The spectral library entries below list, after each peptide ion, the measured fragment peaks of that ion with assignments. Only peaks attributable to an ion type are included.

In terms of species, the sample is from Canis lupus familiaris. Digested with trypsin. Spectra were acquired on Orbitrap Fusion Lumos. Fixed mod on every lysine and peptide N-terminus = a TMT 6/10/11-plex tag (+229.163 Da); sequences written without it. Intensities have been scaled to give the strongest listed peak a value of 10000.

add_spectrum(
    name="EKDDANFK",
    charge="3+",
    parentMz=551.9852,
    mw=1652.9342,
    peaks=[
    (230.1697, 8383, "tag ion"),
    (359.2128, 1045, "b1+"),
    (376.2758, 4247, "y1+"),
    (509.2852, 1377, "b5++"),
    (523.3437, 2481, "y2+"),
    (566.3068, 2786, "b6++"),
    (637.3871, 1410, "y3+"),
    (648.3695, 1459, "y7++"),
    (708.4247, 5517, "y4+"),
    (823.4512, 2033, "y5+"),
    (831.4971, 3269, "b3+"),
    (938.4772, 1280, "y6+"),
    (946.5255, 10000, "b4+"),
    (1131.6117, 889, "b6+")
]
)
Probability: 99%

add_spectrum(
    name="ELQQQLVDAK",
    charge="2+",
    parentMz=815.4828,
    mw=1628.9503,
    peaks=[
    (230.1705, 10000, "tag ion"),
    (257.1250, 566, "int(QQ)"),
    (331.2185, 1272, "a1+"),
    (359.2134, 3447, "b1+"),
    (376.2766, 4277, "y1+"),
    (444.3048, 811, "a2+"),
    (447.3143, 6226, "y2+"),
    (472.2986, 2091, "b2+"),
    (562.3417, 2377, "y3+"),
    (572.3644, 995, "a3+"),
    (600.3583, 2686, "b3+"),
    (661.4111, 1605, "y4+"),
    (700.4223, 668, "a4+"),
    (728.4168, 1456, "b4+"),
    (774.4962, 1531, "y5+"),
    (806.9742, 1246, "p-NH3++"),
    (828.4843, 809, "a5+"),
    (856.4779, 2947, "b5+"),
    (969.5635, 1554, "b6+"),
    (1013.5861, 528, "y7-NH3+"),
    (1030.6113, 585, "y7+"),
    (1040.6329, 528, "a7+"),
    (1068.6326, 1510, "b7+"),
    (1158.6661, 475, "y8+"),
    (1166.6335, 646, "b8-NH3+"),
    (1183.6598, 2418, "b8+"),
    (1271.7631, 481, "y9+")
]
)
Probability: 99%

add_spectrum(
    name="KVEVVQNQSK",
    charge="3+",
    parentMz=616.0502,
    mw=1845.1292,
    peaks=[
    (230.1699, 4688, "tag ion"),
    (243.1088, 364, "int(QN)"),
    (376.2757, 3303, "y1+"),
    (463.3070, 3015, "y2+"),
    (574.3413, 527, "y3-NH3+"),
    (587.4285, 1809, "b1+"),
    (591.3665, 1447, "y3+"),
    (658.5018, 678, "a2+"),
    (688.3853, 623, "y4-NH3+"),
    (705.4095, 2986, "y4+"),
    (787.5438, 1075, "a3+"),
    (815.5391, 10000, "b3+"),
    (816.4440, 1272, "y5-NH3+"),
    (833.4689, 1665, "y5+"),
    (886.6129, 2268, "a4+"),
    (914.6077, 6255, "b4+"),
    (932.5371, 640, "y6+"),
    (1013.6763, 3147, "b5+"),
    (1031.6071, 497, "y7+"),
    (1141.7346, 2172, "b6+"),
    (1255.7782, 1125, "b7+"),
    (1383.8351, 474, "b8+")
]
)
Probability: 99%

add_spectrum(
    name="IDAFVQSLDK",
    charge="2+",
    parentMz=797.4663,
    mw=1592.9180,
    peaks=[
    (230.1695, 10000, "tag ion"),
    (315.2587, 2196, "a1+"),
    (343.2536, 1443, "b1+"),
    (376.2755, 6636, "y1+"),
    (458.2809, 5557, "b2+"),
    (491.3026, 1041, "y2+"),
    (501.3247, 533, "a3+"),
    (529.3184, 2438, "b3+"),
    (604.3859, 845, "y3+"),
    (648.3919, 1711, "a4+"),
    (676.3868, 3884, "b4+"),
    (691.4188, 1960, "y4+"),
    (747.4575, 681, "a5+"),
    (775.4558, 1608, "b5+"),
    (801.4635, 614, "y5-H2O+"),
    (819.4777, 1350, "y5+"),
    (903.5140, 809, "b6+"),
    (918.5489, 611, "y6+"),
    (1136.6459, 742, "y8+"),
    (1218.6576, 887, "b9+"),
    (1251.6779, 695, "y9+")
]
)
Probability: 99%

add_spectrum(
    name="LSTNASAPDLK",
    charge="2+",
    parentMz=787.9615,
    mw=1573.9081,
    peaks=[
    (213.0866, 488, "int(PD)"),
    (230.1698, 10000, "tag ion"),
    (284.1243, 235, "int(APD)"),
    (315.2592, 2754, "a1+"),
    (326.1703, 343, "int(PDL)"),
    (343.2540, 4055, "b1+"),
    (374.1668, 227, "int(STNA)"),
    (376.2757, 3870, "y1+"),
    (402.2903, 635, "a2+"),
    (430.2863, 2136, "b2+"),
    (489.3597, 9292, "y2+"),
    (503.3395, 581, "a3+"),
    (513.3233, 348, "b3-H2O+"),
    (531.3342, 1342, "b3+"),
    (604.3887, 622, "y3+"),
    (617.3801, 901, "a4+"),
    (627.3665, 365, "b4-H2O+"),
    (645.3775, 3418, "b4+"),
    (688.4203, 1650, "a5+"),
    (701.4401, 8687, "y4+"),
    (716.4148, 3633, "b5+"),
    (772.4769, 2122, "y5+"),
    (775.4518, 1082, "a6+"),
    (785.4371, 1204, "b6-H2O+"),
    (803.4456, 4092, "b6+"),
    (846.4896, 1190, "a7+"),
    (856.4723, 920, "b7-H2O+"),
    (859.5082, 2070, "y6+"),
    (874.4829, 3772, "b7+"),
    (930.5452, 1210, "y7+"),
    (1044.5887, 786, "y8+"),
    (1068.5533, 332, "b9-H2O+"),
    (1086.5621, 3828, "b9+"),
    (1128.6144, 223, "y9-NH3+"),
    (1145.6365, 786, "y9+"),
    (1199.6506, 568, "b10+"),
    (1214.6593, 268, "y10-H2O+"),
    (1232.6687, 2103, "y10+")
]
)
Probability: 99%